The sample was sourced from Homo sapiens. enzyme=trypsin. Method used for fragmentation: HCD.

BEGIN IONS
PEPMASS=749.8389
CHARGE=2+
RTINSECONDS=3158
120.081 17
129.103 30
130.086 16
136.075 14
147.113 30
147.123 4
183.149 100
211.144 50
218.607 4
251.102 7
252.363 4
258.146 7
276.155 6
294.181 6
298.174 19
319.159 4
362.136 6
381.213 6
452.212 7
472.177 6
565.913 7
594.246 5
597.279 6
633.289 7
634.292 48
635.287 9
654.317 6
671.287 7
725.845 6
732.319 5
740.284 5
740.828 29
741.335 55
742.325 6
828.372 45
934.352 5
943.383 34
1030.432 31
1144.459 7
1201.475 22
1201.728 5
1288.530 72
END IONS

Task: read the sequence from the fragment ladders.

Given a precursor m/z of 749.8389 and a charge of 2+, the neutral mass equals 1497.663 Da.

The y ions, taken from the C-terminus, build up from water plus a proton (19.018):
y1 147.113: +128.095 = K
y2 294.181: +147.068 = F
y3 381.213: +87.032 = S
y5 597.279: +216.066 = possibly D + T, or E + S
y6 654.317: +57.038 = G
y7 741.335: +87.018 = S
y8 828.372: +87.037 = S
y9 943.383: +115.011 = possibly D
y10 1030.432: +87.049 = S
y11 1144.459: +114.027 = N
y12 1201.475: +57.016 = G
Mass difference, last y ion to MH+: 297.20 = residues not identified by this step

b fragments, read from the N-terminus, starting with one proton (1.007):
b2 211.144: +210.137 = possibly L/I + P
b3 298.174: +87.030 = S
b(n) 671.287: +373.113 = residues not identified by this step

That gives [210.137]SGNS[115.011]SSG[216.066]SFK; these steps do not settle the rest.

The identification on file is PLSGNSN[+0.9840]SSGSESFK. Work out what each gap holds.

210.137: PL, 210.137 by calculation
115.011: N[+0.9840], 115.027 by calculation
216.066: SE, 216.075 by calculation
Peptide mass: 1497.658 Da (calculated).

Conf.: secure
Assignments: 147.11 y1, 294.18 y2, 381.21 y3, 597.28 y5, 654.32 y6, 741.34 y7, 828.37 y8, 943.38 y9, 1030.43 y10, 1144.46 y11, 1201.48 y12, 1288.53 y13, 211.14 b2, 298.17 b3, 671.29 b7, 129.10 y1-H2O, 130.09 y1-NH3, 452.21 b5-NH3, 183.15 a2, 740.83 prec-H2O++, 258.15 internal LSG, 120.08 immonium F